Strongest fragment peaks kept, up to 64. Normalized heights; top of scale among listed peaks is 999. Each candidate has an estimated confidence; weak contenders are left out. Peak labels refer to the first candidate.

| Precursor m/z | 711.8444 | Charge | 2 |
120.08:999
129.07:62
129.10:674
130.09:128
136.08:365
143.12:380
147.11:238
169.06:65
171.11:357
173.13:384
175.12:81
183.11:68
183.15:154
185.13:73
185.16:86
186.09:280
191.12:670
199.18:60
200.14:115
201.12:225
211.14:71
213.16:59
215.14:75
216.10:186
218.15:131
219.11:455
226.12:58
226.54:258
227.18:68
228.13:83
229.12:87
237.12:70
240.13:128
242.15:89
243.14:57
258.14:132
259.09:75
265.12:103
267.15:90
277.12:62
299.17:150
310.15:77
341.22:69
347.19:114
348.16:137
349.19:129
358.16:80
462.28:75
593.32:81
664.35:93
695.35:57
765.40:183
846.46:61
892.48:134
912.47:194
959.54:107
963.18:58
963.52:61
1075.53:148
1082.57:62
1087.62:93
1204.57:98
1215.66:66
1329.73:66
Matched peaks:
y1 147.11
y2 218.15
y3 349.19
y4 462.28
y5 593.32
y6 664.35
y7 765.40
y8 912.47
y9 1075.53
y10 1204.57
b2 219.11
b3 348.16
y1-H2O 129.10
y1-NH3 130.09
y2-H2O 200.14
y2-NH3 201.12
a2 191.12
int FE 277.12
immonium F 120.08
immonium Y 136.08
Proposed sequence: AFEYFTAMIMAK, secure
Formula: C67H99N13O17S2; Explained intensity: 51%; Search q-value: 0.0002; Source protein: Diguanylate cyclase (GGDEF) domain-containing protein (Ferpe_0785, H9UBK9); Location: 810-821; Observed mass: 1421.674 Da; Order not fixed by the main ion series: A1-F2

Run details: Origin (species): Fervidobacterium pennivorans DSM 9078. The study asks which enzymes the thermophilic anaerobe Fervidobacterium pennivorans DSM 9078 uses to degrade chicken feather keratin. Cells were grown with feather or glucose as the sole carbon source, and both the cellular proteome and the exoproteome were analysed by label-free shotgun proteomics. Recorded for this sample: strain: DSM 9078; genome: CP003260. The sample was digested using trypsin. Acquisition instrument: Orbitrap Exploris 480.